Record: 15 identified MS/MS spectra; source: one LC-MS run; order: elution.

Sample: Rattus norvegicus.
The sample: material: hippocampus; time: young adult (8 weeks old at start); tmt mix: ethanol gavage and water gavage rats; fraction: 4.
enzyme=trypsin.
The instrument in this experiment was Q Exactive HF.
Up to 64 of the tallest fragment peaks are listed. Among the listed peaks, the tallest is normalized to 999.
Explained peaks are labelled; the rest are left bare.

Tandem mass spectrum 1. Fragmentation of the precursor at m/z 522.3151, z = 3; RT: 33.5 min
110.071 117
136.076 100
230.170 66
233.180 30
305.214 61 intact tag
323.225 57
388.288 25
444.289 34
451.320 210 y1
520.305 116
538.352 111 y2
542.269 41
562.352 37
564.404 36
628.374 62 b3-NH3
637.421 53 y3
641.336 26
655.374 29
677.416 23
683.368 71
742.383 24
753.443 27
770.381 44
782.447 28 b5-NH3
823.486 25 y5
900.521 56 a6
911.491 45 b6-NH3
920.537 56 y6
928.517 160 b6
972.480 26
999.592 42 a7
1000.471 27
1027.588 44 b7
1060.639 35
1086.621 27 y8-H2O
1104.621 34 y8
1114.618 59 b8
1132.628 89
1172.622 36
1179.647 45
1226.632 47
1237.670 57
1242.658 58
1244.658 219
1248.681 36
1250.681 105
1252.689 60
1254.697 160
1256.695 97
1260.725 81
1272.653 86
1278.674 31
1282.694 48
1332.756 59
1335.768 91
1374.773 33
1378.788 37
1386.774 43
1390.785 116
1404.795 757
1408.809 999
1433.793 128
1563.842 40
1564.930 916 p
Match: (+304.21)-RPSPGEVSK(+304.21)
Est. probability: 0.90
Also possible: -

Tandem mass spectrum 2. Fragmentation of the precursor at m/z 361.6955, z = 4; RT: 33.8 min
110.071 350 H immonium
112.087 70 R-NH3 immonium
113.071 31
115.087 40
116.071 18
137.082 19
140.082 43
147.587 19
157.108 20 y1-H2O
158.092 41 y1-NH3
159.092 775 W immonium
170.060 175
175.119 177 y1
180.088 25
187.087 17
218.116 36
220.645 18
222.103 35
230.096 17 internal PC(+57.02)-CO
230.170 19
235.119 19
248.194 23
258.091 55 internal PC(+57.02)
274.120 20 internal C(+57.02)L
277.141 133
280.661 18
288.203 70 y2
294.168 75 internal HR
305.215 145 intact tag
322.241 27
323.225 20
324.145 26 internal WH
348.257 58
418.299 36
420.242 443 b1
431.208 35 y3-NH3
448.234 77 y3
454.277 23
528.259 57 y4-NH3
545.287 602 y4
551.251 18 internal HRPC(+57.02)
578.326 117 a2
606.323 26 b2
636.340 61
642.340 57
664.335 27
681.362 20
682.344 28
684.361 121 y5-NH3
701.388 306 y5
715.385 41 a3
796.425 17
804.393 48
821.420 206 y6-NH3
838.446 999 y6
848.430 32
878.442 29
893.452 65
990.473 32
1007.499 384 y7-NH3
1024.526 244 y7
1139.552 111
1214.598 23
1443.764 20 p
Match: (+304.21)-DWHRPC(+57.02)LR
Est. probability: 0.99
Also possible: -

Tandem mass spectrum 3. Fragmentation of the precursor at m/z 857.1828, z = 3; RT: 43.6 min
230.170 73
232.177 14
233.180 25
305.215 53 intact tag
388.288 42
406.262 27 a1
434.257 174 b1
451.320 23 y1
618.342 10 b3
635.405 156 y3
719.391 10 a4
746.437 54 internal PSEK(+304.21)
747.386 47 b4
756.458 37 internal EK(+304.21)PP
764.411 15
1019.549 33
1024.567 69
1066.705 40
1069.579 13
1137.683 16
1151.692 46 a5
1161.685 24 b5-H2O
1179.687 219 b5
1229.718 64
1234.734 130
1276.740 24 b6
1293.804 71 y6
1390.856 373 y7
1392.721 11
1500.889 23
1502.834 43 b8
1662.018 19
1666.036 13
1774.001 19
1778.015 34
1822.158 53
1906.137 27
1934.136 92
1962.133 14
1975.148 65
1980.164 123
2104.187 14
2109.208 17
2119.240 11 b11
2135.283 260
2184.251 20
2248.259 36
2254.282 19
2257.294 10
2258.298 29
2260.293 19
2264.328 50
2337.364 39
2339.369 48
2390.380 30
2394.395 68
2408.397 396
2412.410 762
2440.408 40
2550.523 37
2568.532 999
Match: (+304.21)-EPSEK(+304.21)PPEK(+304.21)PSK(+304.21)
Est. probability: 0.99
Also possible: -

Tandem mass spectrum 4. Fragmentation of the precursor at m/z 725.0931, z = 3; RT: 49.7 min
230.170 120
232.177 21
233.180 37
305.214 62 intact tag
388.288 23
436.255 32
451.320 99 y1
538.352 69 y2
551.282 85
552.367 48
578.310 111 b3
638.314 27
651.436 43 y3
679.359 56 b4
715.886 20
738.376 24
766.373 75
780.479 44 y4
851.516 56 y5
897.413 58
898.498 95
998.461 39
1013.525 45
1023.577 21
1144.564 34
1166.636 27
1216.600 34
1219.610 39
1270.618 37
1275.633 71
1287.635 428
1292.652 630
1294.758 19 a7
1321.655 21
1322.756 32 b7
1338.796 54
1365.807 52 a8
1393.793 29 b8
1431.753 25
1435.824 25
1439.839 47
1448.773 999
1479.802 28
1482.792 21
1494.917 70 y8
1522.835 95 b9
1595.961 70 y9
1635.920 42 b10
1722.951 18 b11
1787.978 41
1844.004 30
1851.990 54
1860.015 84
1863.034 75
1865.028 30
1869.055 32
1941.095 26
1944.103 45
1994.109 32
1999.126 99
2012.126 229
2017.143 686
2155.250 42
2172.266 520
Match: (+304.21)-GTDTPNK(+304.21)AEISK(+304.21)
Est. probability: 0.90
Also possible: -
Likely interfering peptide: (+304.21)-MDSQMTK(+304.21) [z=2] - b2 551.282, y2 552.367, b3 638.314, b4 766.373, b5 897.413, y5 898.498, b6 998.461, y6 1013.525

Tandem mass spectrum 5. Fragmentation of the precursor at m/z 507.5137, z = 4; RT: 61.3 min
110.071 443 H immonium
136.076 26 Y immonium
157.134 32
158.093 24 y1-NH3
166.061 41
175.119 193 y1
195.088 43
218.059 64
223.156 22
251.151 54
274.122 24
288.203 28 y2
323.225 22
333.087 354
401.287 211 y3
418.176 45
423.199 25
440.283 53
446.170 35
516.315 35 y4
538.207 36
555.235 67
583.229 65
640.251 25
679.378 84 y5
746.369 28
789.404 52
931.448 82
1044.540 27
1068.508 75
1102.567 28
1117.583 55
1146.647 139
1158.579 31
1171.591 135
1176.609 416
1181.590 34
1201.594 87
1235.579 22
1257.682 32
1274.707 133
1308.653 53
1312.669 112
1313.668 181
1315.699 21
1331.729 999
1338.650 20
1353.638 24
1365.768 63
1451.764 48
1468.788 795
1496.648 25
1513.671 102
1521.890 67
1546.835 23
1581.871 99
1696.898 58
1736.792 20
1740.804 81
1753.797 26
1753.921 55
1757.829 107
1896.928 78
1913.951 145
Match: (+304.21)-IC(+57.02)GDIHGQYYDLLR
Est. probability: 0.90
Also possible: -

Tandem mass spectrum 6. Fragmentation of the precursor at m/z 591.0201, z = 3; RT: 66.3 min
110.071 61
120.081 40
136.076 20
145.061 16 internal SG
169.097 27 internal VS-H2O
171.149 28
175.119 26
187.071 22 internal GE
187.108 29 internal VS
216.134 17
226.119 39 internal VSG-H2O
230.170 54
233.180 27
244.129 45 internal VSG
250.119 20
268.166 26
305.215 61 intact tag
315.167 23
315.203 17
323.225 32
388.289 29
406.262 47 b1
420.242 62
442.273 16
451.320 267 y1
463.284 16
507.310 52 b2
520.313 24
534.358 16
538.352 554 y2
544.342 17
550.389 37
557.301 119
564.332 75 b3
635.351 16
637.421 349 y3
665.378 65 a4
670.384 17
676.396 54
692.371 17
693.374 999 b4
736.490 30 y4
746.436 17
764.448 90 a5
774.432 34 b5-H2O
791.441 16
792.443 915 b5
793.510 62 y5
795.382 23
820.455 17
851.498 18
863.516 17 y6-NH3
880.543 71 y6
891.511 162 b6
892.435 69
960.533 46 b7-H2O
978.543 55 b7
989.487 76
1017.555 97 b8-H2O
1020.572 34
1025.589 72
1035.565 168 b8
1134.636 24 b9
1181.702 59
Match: (+304.21)-TTGEVVSGVVSK(+304.21)
Est. probability: 0.99
Also possible: -
Likely interfering peptide: (+304.21)-DHILPPC(+57.02)SIYPR [z=3] - y1 175.119, b2 557.301, y5 635.351, b3 670.384, y6 795.382, y7 892.435, y8 989.487

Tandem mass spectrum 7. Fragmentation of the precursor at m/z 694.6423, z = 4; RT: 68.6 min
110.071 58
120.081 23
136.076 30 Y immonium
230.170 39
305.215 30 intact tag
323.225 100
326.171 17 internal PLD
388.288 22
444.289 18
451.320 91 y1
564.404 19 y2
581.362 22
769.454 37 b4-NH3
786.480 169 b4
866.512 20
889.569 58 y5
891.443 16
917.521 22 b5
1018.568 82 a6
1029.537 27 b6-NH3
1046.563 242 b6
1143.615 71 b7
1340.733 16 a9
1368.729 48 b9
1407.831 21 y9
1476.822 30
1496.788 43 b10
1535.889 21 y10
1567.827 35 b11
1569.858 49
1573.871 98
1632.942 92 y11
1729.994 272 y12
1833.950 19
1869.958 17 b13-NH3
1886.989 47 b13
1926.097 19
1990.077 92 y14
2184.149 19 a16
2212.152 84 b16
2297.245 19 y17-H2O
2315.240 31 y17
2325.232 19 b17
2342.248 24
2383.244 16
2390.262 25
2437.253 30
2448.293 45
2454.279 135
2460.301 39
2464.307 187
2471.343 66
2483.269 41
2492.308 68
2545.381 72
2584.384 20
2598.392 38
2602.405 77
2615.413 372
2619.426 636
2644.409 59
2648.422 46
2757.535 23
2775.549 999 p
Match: (+304.21)-RPLDMEPPQQAYRPVELK(+304.21)
Est. probability: 0.99
Also possible: -

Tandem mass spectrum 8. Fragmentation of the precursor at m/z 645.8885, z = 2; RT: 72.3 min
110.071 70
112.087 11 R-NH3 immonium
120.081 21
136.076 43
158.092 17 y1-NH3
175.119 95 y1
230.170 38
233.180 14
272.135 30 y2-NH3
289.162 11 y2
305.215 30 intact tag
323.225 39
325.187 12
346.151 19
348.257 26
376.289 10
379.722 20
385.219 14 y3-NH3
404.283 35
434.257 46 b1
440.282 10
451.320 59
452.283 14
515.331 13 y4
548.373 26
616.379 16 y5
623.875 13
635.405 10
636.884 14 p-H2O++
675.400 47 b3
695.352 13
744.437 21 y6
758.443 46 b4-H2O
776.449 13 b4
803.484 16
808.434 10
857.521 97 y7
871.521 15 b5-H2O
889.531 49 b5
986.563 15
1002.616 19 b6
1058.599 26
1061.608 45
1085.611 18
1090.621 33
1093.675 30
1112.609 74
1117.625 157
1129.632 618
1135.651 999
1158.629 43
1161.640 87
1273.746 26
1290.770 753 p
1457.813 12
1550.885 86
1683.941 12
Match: (+304.21)-ELQTILNR
Est. probability: 0.90
Also possible: -

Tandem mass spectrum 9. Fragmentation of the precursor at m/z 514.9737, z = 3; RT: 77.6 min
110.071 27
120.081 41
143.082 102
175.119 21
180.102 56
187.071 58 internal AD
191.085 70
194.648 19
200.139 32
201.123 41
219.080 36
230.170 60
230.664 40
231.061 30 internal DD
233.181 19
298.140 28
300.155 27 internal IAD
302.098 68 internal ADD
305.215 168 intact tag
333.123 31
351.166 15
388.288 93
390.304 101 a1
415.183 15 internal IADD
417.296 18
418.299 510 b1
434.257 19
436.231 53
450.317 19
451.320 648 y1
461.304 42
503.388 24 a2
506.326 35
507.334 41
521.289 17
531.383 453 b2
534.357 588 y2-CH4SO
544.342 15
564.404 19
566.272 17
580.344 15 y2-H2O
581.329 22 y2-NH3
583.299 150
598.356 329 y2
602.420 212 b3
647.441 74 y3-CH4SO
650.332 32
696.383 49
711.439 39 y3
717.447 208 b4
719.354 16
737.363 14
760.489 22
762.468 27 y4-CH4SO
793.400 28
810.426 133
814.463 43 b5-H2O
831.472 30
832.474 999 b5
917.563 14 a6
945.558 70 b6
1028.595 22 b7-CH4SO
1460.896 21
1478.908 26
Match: (+304.21)-IIADDLM(+15.99)K(+304.21)
Est. probability: 0.99
Also possible: -

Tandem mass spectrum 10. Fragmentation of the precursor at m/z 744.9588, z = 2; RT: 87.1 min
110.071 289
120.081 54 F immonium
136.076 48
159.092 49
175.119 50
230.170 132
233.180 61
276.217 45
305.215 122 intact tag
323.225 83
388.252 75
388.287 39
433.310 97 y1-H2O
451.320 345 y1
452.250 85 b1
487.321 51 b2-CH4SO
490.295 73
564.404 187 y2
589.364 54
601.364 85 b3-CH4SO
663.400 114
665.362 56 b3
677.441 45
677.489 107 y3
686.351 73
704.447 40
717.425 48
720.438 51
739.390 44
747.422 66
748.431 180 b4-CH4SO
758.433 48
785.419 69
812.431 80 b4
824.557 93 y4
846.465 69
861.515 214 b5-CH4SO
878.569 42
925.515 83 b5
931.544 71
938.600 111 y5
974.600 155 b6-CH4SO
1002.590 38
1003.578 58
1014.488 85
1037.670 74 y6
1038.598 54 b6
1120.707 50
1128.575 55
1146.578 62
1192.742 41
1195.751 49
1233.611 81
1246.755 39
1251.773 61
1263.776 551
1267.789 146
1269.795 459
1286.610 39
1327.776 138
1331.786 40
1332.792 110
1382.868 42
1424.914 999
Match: (+304.21)-M(+15.99)VNFLLK(+304.21)
Est. probability: 0.99
Also possible: -

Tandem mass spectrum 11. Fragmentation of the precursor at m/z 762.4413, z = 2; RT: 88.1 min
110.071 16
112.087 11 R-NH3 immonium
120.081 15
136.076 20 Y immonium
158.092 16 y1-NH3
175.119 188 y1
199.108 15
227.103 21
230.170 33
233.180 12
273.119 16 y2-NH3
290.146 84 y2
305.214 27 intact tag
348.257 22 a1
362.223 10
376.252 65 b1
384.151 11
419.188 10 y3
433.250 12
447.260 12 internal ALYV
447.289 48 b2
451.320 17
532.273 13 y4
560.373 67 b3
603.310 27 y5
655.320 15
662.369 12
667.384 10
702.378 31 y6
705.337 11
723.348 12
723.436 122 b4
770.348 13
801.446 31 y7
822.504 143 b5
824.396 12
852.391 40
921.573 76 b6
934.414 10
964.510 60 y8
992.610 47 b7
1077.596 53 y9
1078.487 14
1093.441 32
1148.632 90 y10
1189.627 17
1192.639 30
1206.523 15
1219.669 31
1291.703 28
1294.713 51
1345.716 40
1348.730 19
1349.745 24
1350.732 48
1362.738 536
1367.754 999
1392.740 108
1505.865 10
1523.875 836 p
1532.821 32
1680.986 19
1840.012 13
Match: (+304.21)-AALYVVAIEDR
Est. probability: 0.99
Also possible: -

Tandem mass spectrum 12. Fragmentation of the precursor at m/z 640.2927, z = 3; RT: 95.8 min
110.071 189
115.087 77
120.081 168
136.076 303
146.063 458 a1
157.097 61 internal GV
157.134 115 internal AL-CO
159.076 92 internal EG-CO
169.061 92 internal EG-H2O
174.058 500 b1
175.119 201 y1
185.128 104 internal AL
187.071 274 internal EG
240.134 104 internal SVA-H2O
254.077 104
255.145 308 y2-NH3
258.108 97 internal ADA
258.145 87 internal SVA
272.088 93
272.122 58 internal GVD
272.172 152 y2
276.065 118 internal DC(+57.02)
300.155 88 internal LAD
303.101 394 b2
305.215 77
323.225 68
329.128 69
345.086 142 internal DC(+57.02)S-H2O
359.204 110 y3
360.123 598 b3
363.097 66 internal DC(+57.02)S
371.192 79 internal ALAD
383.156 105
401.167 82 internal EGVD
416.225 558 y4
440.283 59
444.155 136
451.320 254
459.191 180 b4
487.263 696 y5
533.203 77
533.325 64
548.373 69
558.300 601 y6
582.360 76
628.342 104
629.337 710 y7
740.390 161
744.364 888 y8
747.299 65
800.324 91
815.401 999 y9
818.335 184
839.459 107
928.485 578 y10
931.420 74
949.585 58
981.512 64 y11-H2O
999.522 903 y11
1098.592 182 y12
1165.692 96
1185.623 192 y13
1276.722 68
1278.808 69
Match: (+42.01)-MEGVDC(+57.02)SVALADAAAGSPR
Est. probability: 0.99
Also possible: -

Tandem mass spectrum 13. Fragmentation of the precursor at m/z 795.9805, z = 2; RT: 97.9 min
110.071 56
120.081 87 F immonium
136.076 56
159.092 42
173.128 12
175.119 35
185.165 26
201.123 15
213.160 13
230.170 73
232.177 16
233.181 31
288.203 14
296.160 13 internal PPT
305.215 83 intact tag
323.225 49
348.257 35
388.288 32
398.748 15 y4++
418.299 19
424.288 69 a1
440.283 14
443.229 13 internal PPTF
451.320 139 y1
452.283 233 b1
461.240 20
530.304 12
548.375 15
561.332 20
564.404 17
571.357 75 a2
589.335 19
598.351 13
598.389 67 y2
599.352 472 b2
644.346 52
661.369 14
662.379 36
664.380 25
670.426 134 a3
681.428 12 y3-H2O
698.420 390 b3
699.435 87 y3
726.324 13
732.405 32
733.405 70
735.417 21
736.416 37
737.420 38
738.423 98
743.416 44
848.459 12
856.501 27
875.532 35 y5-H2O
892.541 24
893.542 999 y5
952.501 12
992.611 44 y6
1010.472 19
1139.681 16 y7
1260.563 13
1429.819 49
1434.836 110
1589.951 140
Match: (+304.21)-FFVPPTFK(+304.21)
Est. probability: 0.99
Also possible: -

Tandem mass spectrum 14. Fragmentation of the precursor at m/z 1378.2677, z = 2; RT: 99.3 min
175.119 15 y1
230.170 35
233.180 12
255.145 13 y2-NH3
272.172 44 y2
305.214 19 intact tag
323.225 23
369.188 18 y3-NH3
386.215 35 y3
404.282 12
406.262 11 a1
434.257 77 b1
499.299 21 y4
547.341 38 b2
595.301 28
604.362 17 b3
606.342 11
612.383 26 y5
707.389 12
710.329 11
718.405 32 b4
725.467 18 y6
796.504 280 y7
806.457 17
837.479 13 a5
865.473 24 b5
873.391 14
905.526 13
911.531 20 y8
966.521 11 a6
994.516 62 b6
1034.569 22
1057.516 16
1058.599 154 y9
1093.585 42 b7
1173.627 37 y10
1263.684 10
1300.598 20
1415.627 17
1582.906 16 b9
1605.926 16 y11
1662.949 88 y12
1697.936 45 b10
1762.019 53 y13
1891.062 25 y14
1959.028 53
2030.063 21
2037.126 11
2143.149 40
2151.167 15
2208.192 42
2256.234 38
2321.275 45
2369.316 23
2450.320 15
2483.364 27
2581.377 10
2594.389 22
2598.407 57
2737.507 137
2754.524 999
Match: (+304.21)-EIGNFEVGK(+304.21)DFDALLINPR
Est. probability: 0.99
Also possible: -

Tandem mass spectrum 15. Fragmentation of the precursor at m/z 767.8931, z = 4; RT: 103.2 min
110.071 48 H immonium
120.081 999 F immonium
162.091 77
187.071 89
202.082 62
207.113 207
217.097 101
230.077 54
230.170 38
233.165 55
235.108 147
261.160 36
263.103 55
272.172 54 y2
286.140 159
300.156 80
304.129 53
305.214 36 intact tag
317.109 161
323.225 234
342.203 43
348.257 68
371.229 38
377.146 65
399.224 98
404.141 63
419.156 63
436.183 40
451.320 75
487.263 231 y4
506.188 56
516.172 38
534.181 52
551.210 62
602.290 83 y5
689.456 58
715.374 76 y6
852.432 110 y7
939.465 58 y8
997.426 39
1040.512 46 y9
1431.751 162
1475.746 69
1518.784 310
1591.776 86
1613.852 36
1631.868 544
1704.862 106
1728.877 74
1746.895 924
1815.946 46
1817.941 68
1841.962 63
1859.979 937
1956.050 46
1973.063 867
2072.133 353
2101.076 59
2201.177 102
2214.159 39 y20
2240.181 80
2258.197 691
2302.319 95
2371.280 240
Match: (+304.21)-FSSNDFLGEVLIDLSSTSHLDNTPR
Est. probability: 0.90
Also possible: -